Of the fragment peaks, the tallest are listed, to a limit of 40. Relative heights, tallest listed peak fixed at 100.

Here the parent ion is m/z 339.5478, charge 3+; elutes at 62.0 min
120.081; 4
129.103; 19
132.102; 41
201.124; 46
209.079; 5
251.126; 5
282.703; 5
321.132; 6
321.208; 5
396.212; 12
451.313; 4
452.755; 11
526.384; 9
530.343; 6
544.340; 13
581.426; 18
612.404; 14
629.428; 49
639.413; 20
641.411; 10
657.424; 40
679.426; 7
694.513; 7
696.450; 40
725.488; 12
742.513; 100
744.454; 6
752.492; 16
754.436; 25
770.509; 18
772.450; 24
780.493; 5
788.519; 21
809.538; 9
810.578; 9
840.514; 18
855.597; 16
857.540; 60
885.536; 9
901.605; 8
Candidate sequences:
1. DLKRKMIL, confident, 99%
Modified residues: none | Theoretical neutral mass: 1015.6212 Da | Observed mass: 1015.622 Da | Order taken from the database: K3-K5
Ion assignments:
y1 132.102
y6 788.519
y7 901.605
b5 641.411
b5^2 321.208
b6 772.450
b7 885.536
b6-18 754.436
a2 201.124
a6 744.454
a7 857.540
internal-LKRK 526.384
internal-KRKM 544.340

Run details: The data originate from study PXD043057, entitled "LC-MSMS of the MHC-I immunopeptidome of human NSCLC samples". Sample organism: Homo sapiens. Prep note: protease digestion skipped. The experiment used orbitrap as its mass spectrometer.